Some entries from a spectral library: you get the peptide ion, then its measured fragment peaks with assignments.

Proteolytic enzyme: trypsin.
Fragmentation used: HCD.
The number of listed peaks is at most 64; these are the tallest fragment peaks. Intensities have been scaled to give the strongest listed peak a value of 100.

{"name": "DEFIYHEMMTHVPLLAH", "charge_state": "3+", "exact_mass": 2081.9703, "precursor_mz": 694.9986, "ms2": [[101.07, 5], [102.05, 5, "E immonium"], [104.05, 42, "M immonium"], [110.07, 78, "H immonium"], [120.08, 33, "F immonium"], [129.10, 8], [130.09, 4], [136.08, 17, "Y immonium"], [147.11, 7], [156.08, 50, "y1"], [159.09, 5], [173.13, 4], [175.12, 20], [181.06, 5], [181.10, 5], [183.15, 30], [185.16, 5], [199.18, 4], [201.11, 18], [201.12, 10], [211.14, 23], [217.08, 14, "a2"], [227.11, 18, "y2"], [227.28, 9], [229.10, 11], [229.12, 7], [242.15, 5], [245.08, 26, "b2"], [301.13, 6], [324.17, 4], [324.23, 9, "int PLL"], [326.17, 51], [340.20, 6, "y3"], [342.18, 20], [381.21, 4], [392.15, 14, "b3"], [395.27, 7, "int PLLA"], [429.22, 6], [457.21, 35], [459.21, 5], [512.25, 12], [550.34, 24, "y5"], [573.37, 8], [628.34, 5], [628.84, 27], [649.40, 5, "y6"], [689.33, 5], [703.42, 5], [703.80, 5], [708.35, 5, "y12^2"], [799.47, 79], [800.47, 100], [930.51, 20], [931.51, 40], [934.39, 6, "b7"], [1045.54, 26], [1046.54, 64], [1065.43, 6, "b8"], [1158.62, 12], [1159.62, 41], [1196.47, 5, "b9"], [1256.68, 19], [1279.51, 8, "b10-H2O"], [1297.53, 6, "b10"]]}
Conf.: confident, 99%

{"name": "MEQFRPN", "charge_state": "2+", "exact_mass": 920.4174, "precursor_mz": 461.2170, "ms2": [[101.07, 22, "Q immonium"], [102.06, 6, "E immonium"], [104.05, 100, "M immonium"], [110.07, 7], [112.09, 5, "R-NH3 immonium"], [115.09, 5], [120.08, 8, "F immonium"], [122.06, 8], [129.07, 5], [129.10, 5], [130.09, 3], [133.06, 3, "y1"], [136.08, 7], [140.07, 5], [147.11, 5], [167.08, 3], [170.06, 10], [171.15, 3], [185.09, 4], [188.07, 49], [212.10, 3, "y2-H2O"], [213.09, 8, "y2-NH3"], [215.09, 4], [227.28, 9], [230.11, 41, "y2"], [231.11, 6], [233.10, 66, "a2"], [234.15, 15], [240.10, 12, "int EQ-H2O"], [243.08, 3, "b2-H2O"], [244.06, 3], [254.16, 3, "int RP"], [258.11, 4, "int EQ"], [261.09, 26, "b2"], [262.15, 3], [287.15, 10], [304.18, 7, "int FR"], [313.66, 5], [322.17, 10], [348.19, 5], [369.19, 8, "y3-NH3"], [386.21, 15, "y3"], [389.15, 4, "b3"], [415.21, 13], [432.24, 12, "int QFR"], [444.24, 3], [516.26, 16, "y4-NH3"], [526.24, 5], [533.28, 48, "y4"], [543.27, 8], [547.30, 4], [561.28, 6, "int EQFR"], [627.29, 6], [643.33, 6], [644.32, 50, "y5-NH3"], [661.34, 88, "y5"], [676.34, 3], [692.32, 4, "b5"], [755.35, 10], [756.34, 3], [772.38, 12, "y6-H2O"], [773.36, 23, "y6-NH3"], [790.38, 61, "y6"], [800.37, 4]]}
Conf.: confident, 99%

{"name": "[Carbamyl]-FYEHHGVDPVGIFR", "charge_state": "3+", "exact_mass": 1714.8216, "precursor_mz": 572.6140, "ms2": [[101.07, 4], [102.05, 4, "E immonium"], [104.05, 7], [110.07, 59, "H immonium"], [115.09, 7], [120.08, 100, "F immonium"], [129.10, 11], [130.09, 6], [136.08, 31, "Y immonium"], [147.11, 13], [158.10, 5], [159.09, 5], [163.09, 26, "a1"], [166.06, 3], [169.13, 8], [175.12, 21, "y1"], [187.11, 7], [191.08, 4, "b1"], [199.18, 9], [201.12, 4], [203.12, 14], [215.14, 5], [223.16, 5], [227.28, 8], [231.12, 5], [251.15, 13], [254.15, 3, "int PVG"], [260.20, 6], [274.19, 5], [275.13, 4, "int HH"], [283.14, 8], [305.16, 4, "y2-NH3"], [314.10, 3], [332.11, 4], [344.71, 7, "y6^2"], [364.24, 17], [409.18, 8, "int HGVD"], [413.17, 4], [419.68, 3], [431.18, 4], [492.29, 34, "y4"], [493.21, 12], [499.26, 6], [506.20, 8], [514.72, 6, "b8^2"], [527.22, 5], [546.24, 6], [548.80, 6, "y10^2"], [575.34, 4], [591.36, 10, "y5"], [672.36, 13], [675.28, 5], [688.41, 51, "y6"], [690.36, 8], [694.40, 3], [763.38, 6, "y13^2"], [803.44, 5, "y7"], [838.35, 7], [923.49, 19], [959.53, 9, "y9"], [985.42, 6], [1028.42, 4, "b8"], [1060.55, 4], [1096.59, 5, "y10"]]}
Conf.: probable, 85%